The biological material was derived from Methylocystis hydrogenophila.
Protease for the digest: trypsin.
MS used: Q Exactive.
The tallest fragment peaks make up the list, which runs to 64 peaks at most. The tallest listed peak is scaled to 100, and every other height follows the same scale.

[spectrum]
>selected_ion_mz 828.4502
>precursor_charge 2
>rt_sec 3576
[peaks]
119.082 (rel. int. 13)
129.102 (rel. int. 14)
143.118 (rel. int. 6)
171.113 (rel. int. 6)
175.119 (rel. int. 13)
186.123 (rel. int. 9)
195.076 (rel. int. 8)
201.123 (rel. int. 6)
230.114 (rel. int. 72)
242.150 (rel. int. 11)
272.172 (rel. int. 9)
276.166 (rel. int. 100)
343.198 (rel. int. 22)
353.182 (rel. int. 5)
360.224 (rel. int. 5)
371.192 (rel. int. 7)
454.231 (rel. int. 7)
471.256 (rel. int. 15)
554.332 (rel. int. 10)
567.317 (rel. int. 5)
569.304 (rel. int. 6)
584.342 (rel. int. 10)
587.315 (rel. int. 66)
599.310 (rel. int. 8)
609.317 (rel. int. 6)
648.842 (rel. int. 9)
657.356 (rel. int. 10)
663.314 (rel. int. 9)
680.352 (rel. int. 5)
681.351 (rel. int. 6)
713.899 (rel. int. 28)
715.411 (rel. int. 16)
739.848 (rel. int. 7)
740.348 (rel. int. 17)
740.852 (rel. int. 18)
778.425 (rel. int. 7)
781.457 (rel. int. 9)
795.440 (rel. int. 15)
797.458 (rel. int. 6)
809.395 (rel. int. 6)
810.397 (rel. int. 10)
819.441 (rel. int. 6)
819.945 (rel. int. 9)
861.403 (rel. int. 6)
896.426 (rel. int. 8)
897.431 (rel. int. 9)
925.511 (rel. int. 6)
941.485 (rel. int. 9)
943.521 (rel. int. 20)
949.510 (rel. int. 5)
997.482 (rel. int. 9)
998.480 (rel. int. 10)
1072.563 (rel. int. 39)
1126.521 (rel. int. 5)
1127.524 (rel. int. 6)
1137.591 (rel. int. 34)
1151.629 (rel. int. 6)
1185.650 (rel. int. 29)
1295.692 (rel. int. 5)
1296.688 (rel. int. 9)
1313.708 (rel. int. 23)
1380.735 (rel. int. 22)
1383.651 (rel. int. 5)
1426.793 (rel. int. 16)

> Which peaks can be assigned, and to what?
175.119,y1 +R
276.166,y2 +T
587.315,y5 +PVD
715.411,y6 +K
943.521,y8 +DL
1072.563,y9 +E
1185.650,y10 +L
1313.708,y11 +Q
657.356,y11^2
1426.793,y12 +I
713.899,y12^2
230.114,b2 +TQ
343.198,b3 +I
471.256,b4 +Q
584.342,b5 +L
1380.735,b12
569.304,y5-H2O
925.511,y8-H2O
1295.692,y11-H2O
1296.688,y11-NH3
648.842,y11-NH3^2
454.231,b4-NH3
567.317,b5-NH3
810.397,b7-H2O
819.441,p-H2O^2
819.945,p-NH3^2
242.150,internal QI
353.182,internal QLE-H2O
371.192,internal QLE

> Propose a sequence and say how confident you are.
TQIQLEDLKPVDTR (99%)